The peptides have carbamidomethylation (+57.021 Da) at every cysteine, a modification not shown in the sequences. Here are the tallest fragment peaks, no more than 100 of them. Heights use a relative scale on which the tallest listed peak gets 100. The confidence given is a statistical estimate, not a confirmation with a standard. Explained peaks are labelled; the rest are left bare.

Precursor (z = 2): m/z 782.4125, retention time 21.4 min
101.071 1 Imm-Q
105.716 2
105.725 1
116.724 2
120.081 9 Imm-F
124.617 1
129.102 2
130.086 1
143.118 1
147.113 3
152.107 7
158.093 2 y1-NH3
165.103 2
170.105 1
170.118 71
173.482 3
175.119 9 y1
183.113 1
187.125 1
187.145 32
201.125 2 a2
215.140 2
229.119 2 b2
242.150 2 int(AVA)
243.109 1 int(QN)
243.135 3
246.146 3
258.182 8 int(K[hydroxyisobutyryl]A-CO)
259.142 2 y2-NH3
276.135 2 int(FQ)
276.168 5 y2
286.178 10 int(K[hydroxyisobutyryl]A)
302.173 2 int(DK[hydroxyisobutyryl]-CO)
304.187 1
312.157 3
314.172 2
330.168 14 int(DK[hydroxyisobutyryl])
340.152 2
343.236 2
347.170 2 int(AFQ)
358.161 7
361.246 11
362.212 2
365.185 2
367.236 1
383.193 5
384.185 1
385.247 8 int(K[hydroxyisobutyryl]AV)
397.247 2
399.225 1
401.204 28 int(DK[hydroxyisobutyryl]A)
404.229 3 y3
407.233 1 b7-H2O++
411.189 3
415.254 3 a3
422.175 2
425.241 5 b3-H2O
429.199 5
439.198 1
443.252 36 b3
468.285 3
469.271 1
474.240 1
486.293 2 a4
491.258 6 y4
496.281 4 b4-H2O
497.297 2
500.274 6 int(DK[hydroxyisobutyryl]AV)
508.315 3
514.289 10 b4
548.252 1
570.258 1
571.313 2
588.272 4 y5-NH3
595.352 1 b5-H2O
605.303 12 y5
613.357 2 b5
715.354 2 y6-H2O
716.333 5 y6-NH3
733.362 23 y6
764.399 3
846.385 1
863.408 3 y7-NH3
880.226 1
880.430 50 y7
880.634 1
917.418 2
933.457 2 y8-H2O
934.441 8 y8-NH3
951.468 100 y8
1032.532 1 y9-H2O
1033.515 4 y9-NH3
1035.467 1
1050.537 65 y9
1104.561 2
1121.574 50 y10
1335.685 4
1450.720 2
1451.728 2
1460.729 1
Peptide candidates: {"IDK[hydroxyisobutyryl]AVAFQNSQTR": "90%"}
Mods: hydroxyisobutyrylation on K3 | Elemental formula: C67H110N20O23 | Bond coverage: 11 of 12 | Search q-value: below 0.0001 | Precursor neutral mass: 1562.810 Da

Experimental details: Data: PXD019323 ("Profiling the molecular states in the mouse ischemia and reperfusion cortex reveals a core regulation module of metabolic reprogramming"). The sample derives from Mus musculus. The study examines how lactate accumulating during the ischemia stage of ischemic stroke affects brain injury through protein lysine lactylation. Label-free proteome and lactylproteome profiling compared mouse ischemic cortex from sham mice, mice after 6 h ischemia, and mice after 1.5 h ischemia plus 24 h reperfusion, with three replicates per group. Proteolysis was carried out with trypsin. Mass spectrometer Q Exactive Plus, fragmentation HCD.